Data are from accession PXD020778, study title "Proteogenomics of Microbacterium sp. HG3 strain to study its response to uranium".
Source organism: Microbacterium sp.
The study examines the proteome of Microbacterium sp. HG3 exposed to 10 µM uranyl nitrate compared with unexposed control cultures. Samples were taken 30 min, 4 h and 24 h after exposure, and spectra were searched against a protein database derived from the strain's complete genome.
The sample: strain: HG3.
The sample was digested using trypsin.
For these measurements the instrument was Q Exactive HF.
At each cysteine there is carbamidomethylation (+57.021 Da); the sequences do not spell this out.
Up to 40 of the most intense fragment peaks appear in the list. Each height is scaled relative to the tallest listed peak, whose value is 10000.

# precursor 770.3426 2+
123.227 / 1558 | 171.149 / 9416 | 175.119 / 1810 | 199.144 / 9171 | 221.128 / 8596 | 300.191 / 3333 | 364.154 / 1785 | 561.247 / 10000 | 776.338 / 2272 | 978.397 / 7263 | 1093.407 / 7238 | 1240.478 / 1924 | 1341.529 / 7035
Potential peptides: {"VVTFDSDTNPECR": "99%"}
PTMs: only the fixed ones
Formula: C63H98N18O25S
Theoretical neutral mass: 1538.6671 Da
Precursor mass error: +2.3 ppm
Explained peaks: y1 at 175.119, y4 at 561.247, y6 at 776.338, y8 at 978.397, y9 at 1093.407, y10 at 1240.478, y11 at 1341.529, b2 at 199.144, b3 at 300.191, a2 at 171.149